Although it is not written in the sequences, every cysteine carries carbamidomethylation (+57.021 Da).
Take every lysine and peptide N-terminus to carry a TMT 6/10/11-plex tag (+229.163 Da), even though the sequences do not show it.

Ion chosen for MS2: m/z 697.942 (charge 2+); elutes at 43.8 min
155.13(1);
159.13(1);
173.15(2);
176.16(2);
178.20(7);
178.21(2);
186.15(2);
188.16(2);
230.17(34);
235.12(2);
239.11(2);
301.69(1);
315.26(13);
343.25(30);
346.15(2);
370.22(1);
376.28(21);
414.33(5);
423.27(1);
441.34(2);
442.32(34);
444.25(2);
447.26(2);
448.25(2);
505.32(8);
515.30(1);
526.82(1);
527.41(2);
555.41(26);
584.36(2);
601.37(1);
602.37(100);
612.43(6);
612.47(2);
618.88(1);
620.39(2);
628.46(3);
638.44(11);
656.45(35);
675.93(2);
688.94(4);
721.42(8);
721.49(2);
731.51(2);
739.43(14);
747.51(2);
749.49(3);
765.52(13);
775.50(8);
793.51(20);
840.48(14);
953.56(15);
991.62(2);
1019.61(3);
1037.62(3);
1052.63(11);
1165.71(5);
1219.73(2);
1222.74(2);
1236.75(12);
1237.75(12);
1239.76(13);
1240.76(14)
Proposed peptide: LVLTHPEK - 99%
Mods: only the fixed ones | Protein match: Protein disulfide-isomerase A4 (Pdia4, P08003) | Residues: 348-355 | Organism: Mus musculus | Precursor neutral mass: 1393.869 Da | Order taken from the database: none
Fragment annotation: 230.17 [tag ion]; 235.12 [int(HP)]; 239.11 [int(TH)]; 315.26 [a1]; 343.25 [b1]; 370.22 [y4 2+]; 376.28 [y1]; 414.33 [a2]; 442.32 [b2]; 505.32 [y2]; 526.82 [y7 2+]; 527.41 [a3]; 555.41 [b3]; 584.36 [y3-H2O]; 602.37 [y3]; 628.46 [a4]; 638.44 [b4-H2O]; 656.45 [b4]; 688.94 [prec-H2O 2+]; 721.42 [y4-H2O]; 739.43 [y4]; 765.52 [a5]; 775.50 [b5-H2O]; 793.51 [b5]; 840.48 [y5]; 953.56 [y6]; 991.62 [a7]; 1019.61 [b7]; 1052.63 [y7]

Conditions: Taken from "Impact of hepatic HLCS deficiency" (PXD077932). The sample is from Mus musculus. The sample: run type: fraction series; material: liver; genotype: Hlcs floxed; time: 24 h fasted; tmt mix: eGFP-injected control and iCre-injected Hlcs liver knockout; fraction: 11. Digestion of the proteins employed trypsin. Spectra were acquired by HCD fragmentation; the instrument was Orbitrap Fusion Lumos.